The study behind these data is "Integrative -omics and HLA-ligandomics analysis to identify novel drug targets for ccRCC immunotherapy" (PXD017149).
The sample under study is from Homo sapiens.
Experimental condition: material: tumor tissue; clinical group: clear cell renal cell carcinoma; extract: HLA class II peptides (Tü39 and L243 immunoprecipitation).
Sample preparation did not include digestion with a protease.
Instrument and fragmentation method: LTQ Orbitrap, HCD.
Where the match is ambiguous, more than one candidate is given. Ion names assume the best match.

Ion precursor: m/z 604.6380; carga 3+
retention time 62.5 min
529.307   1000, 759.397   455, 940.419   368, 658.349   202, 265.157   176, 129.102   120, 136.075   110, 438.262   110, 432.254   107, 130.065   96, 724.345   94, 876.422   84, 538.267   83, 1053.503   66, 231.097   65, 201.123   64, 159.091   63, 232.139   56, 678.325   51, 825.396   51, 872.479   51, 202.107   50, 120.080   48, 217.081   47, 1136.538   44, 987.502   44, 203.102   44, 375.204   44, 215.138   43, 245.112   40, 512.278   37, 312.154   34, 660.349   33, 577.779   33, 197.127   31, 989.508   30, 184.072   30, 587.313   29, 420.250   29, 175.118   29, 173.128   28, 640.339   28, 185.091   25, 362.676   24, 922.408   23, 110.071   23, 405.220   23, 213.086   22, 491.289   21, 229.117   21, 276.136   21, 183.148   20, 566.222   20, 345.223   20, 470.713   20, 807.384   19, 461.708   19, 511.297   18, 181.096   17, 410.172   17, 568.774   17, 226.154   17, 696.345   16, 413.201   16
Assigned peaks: y5 529.307, y7 759.397, b7 940.419, y6 658.349, y5^2 265.157, imm(Y) 136.075, y4 432.254, b5 724.345, b7-CH4SO 876.422, b4 538.267, b8 1053.503, int. TE 231.097, int. SI 201.123, imm(W) 159.091, y2 232.139, b6 825.396, y8 872.479, int. TD 217.081, b9-H2O 1136.538, y9 987.502, int. TE-CO 203.102, b3 375.204, int. IT 215.138, y5-NH3 512.278, b5-CH4SO 660.349, b9^2 577.779, int. IT-H2O 197.127, b8-CH4SO 989.508, y1 175.118, int. SI-CO 173.128, y6-H2O 640.339, int. PS 185.091, b5^2 362.676, b7-H2O 922.408, int. TE-H2O 213.086, int. DI 229.117, b2 276.136, int. YWTD 566.222, y3 345.223, b7^2 470.713, b6-H2O 807.384, b7-H2O^2 461.708, y5-H2O 511.297, int. M[Oxidation]VY 410.172, b9-H2O^2 568.774, a5 696.345, b6^2 413.201
Peptide matches:
#1 KM[Oxidation]VYWTDITEPSIGR | 99%
Mods: oxidation on M2
Cleavages seen: 13 of 14
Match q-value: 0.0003
Measured neutral mass: 1810.892 Da
Order not fixed by the main ion series: K1-M2